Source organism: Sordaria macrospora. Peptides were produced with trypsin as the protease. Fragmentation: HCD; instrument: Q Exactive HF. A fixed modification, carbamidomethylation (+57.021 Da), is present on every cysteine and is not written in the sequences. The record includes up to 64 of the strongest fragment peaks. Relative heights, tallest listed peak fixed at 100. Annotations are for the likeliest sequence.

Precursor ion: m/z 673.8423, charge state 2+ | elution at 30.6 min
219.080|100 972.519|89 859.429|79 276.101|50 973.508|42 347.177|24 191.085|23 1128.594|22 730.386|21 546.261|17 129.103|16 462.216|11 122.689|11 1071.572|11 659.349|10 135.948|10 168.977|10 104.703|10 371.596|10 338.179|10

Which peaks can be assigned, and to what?
546.261 -> y5, 659.349 -> y6 +L, 730.386 -> y7 +A, 859.429 -> y8 +E, 972.519 -> y9 +I, 1071.572 -> y10 +V, 1128.594 -> y11 +G, 219.080 -> b2 +M(+15.99)A, 276.101 -> b3 +G, 191.085 -> a2

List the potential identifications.
M(+15.99)AGVIEALGEGQR (very high)